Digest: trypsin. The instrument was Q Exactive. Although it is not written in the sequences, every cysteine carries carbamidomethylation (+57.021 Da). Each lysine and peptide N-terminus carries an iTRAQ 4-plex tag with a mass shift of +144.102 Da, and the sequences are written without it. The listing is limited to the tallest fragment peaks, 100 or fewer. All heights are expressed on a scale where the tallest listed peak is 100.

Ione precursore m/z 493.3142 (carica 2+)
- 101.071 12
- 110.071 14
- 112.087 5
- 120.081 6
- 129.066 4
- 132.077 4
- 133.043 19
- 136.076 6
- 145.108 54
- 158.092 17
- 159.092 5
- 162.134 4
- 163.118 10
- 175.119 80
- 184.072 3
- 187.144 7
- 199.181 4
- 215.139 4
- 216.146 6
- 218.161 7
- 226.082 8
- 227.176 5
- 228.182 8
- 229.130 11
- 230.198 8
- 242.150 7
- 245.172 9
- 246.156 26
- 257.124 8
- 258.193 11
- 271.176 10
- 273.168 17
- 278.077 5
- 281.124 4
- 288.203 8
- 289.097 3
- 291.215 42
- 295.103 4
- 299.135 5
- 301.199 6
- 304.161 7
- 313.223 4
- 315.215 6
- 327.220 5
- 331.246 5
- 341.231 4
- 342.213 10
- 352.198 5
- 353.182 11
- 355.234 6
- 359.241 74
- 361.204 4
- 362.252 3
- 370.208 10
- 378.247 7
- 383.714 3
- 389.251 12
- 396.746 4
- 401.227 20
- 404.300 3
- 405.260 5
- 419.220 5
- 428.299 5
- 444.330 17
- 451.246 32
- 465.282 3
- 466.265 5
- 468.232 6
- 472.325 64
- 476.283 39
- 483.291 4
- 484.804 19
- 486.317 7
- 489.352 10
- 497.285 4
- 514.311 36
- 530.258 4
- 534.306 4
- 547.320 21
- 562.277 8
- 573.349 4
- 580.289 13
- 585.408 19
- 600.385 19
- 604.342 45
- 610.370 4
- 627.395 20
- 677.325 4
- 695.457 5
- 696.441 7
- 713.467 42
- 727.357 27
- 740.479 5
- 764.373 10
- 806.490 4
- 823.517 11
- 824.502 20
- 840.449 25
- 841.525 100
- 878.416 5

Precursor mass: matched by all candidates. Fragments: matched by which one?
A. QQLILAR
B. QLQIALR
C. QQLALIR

The answer is QQLILAR, option A. Series b and y, matched ions: 11 for A, 9 for B and 8 for C.

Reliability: 90%
Fragment annotation: 175.119 y1 | 359.241 y3 | 472.325 y4 | 145.108 intact tag | 713.467 y6 | 514.311 b3 | 246.156 y2 | 627.395 b4 | 401.227 b2 | 484.804 p-NH3++ | 585.408 y5 | 273.168 b1 | 158.092 y1-NH3 | 101.071 imm Q | 229.130 y2-NH3 | 342.213 y3-NH3 | 245.172 a1 | 486.317 a3 | 696.441 y6-NH3 | 355.234 internal QLI | 740.479 b5 | 112.087 imm R-NH3 | 610.370 b4-NH3 | 341.231 y3-H2O | 497.285 b3-NH3